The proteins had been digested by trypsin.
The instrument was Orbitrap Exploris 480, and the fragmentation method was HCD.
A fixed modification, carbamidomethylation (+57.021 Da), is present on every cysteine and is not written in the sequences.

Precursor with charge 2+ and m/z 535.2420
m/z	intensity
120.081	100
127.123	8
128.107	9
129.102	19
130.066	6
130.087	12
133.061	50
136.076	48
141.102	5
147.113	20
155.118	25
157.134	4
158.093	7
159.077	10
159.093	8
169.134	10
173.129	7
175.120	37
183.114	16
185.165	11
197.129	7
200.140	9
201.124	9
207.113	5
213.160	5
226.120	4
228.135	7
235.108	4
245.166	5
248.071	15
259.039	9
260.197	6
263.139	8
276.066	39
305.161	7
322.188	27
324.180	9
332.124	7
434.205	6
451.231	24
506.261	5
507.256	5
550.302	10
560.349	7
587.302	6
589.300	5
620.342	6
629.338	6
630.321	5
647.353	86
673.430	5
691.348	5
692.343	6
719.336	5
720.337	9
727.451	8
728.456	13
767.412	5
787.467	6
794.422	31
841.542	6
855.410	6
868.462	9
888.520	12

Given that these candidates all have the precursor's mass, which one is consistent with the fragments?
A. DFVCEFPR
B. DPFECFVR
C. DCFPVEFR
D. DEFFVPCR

DCFPVEFR (C). Count the b and y ions that match: 1 for A, 1 for B, 8 for C and 1 for D.

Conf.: near certain
Peak labels: 120.081 is Imm-F, 158.093 is y1-NH3, 169.134 is int(PV-CO), 175.120 is y1, 197.129 is int(PV), 248.071 is a2, 276.066 is b2, 305.161 is y2-NH3, 322.188 is y2, 324.180 is y5++, 434.205 is y3-NH3, 451.231 is y3, 550.302 is y4, 629.338 is y5-H2O, 630.321 is y5-NH3, 647.353 is y5, 794.422 is y6